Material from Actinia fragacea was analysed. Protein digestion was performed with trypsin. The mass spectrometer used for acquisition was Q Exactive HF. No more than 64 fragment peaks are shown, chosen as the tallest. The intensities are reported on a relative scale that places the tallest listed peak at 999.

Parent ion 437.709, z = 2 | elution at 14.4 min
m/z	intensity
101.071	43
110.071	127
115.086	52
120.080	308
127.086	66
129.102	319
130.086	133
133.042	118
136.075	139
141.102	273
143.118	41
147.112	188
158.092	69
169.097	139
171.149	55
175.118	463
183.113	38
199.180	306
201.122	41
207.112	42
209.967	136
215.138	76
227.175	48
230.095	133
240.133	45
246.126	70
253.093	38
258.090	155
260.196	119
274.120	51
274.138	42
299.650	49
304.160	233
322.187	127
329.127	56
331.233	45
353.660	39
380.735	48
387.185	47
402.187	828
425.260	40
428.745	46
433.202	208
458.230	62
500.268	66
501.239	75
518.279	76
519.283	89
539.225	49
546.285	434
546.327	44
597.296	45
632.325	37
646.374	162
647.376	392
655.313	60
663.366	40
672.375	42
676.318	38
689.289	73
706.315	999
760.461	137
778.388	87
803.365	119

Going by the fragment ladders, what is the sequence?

The neutral mass calculated from the precursor m/z 437.709 and charge 2+ is 873.403 Da.

y series, C-terminal residue first, counted from water plus a proton (19.018):
y1 175.118: +156.100 = R
y2 304.160: +129.042 = E
y3 433.202: +129.042 = E
y4 546.285: +113.083 = L/I
y5 706.315: +160.030 = C(+57.02)
y6 803.365: +97.050 = P
From the final y ion to the full peptide (MH+): 71.05 = A

Start at 1.007 (a proton) and follow the b series from the N-terminus:
b2 169.097: +168.090 = possibly A + P
b3 329.127: +160.030 = C(+57.02)

Peptide matched to the spectrum: APC[+57.0215]LEER, computed mass 873.401 Da. The steps do not tell L from I, so the letters chosen there are not shown by the ladders.

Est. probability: 99%
Matched peaks: immonium C(cam) (133.04) | a2 (141.10) | y1-NH3 (158.09) | b2 (169.10) | y1 (175.12) | int(PC[+57.0215]-CO) (230.10) | int(C[+57.0215]L-CO) (246.13) | int(PC[+57.0215]) (258.09) | int(C[+57.0215]L) (274.12) | y2 (304.16) | b3 (329.13) | y5++ (353.66) | y6++ (402.19) | y3 (433.20) | y4 (546.29) | y5-NH3 (689.29) | y5 (706.32) | y6 (803.37)